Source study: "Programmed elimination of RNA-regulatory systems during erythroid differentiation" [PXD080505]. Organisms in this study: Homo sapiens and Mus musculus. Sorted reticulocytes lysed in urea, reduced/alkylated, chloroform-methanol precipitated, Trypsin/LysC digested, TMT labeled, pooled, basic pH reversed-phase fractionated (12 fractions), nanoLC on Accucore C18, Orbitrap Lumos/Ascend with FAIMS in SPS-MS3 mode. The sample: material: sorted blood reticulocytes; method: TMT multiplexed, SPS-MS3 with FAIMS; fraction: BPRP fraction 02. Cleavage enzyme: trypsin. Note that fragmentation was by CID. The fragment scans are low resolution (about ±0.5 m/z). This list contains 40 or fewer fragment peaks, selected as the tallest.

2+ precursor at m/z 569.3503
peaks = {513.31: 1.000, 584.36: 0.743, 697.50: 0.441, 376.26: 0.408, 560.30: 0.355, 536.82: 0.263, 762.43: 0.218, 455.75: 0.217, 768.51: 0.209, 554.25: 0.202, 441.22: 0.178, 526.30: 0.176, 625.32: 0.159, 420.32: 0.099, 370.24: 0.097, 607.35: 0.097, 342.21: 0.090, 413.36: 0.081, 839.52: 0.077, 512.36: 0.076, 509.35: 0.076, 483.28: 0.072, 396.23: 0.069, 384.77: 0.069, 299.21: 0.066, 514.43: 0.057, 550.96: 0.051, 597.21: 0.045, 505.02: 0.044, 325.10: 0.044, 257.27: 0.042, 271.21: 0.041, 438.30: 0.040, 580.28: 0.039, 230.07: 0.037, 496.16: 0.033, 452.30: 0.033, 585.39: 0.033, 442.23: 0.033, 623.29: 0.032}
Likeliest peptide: QIQAALHK[TMT6plex]
Reliability: about even
Alternatives: QLQAALHK[TMT6plex] [about even]
The sequence fits with Ile and with Leu.
Observed mass: 1136.686 Da
Fragment matches (first sequence): a3+ = 342.21, b3+ = 370.24, y1+ = 376.26, y5++ = 384.77, b4+ = 441.22, b4+ isotope = 442.23, b5+ = 512.36, y2+ = 513.31, y2+ isotope = 514.43, prec-H2O++ = 560.30, b6-H2O+ = 607.35, b6+ = 625.32, y4+ = 697.50, b7+ = 762.43, y5+ = 768.51